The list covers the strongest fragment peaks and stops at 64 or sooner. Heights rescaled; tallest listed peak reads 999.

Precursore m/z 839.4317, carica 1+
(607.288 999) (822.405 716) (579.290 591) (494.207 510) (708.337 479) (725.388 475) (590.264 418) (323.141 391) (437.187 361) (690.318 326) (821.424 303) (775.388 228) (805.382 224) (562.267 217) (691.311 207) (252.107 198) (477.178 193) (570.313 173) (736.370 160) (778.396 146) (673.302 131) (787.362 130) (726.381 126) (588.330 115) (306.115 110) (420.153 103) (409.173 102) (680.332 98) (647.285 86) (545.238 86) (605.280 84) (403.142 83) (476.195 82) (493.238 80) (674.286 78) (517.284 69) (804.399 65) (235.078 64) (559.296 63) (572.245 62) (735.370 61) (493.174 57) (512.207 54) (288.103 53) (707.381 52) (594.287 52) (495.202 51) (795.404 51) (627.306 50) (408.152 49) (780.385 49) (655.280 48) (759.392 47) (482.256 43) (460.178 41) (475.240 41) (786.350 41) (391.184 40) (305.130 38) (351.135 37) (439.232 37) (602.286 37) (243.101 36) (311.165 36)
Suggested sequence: NHANGLTL
How sure: near certain
Competing matches: none close
Elemental formula: C35H58N12O12 | Calculated monoisotopic mass: 838.4297 Da | Precursor error: -6.3 ppm | Matched intensity: 62% | Bonds covered: 7 of 7 | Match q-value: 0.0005 | Observed mass: 838.424 Da | Order taken from the database: none
Peak labels:
252.107  b2
323.141  b3
437.187  b4
476.195  b5-H2O
477.178  b5-NH3
494.207  b5
495.202  b5 iso1
579.290  a6
588.330  y6
590.264  b6-NH3
607.288  b6
680.332  a7
691.311  b7-NH3
707.381  y7-H2O
708.337  b7
725.388  y7
726.381  y7 iso1
821.424  precursor-H2O
822.405  precursor-NH3

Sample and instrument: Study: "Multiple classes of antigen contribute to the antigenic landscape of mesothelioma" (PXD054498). The sample was prepared from Homo sapiens. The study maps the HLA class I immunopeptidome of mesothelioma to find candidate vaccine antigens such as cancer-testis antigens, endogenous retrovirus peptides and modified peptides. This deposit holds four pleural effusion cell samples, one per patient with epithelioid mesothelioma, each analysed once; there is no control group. Sample conditions: material: pleural effusion cells; clinical group: epithelioid malignant pleural mesothelioma; extract: HLA class I peptides (W6/32 immunoprecipitation). Enzyme field: none; sample not digested. The instrument used was Bruker Daltonics timsTOF series.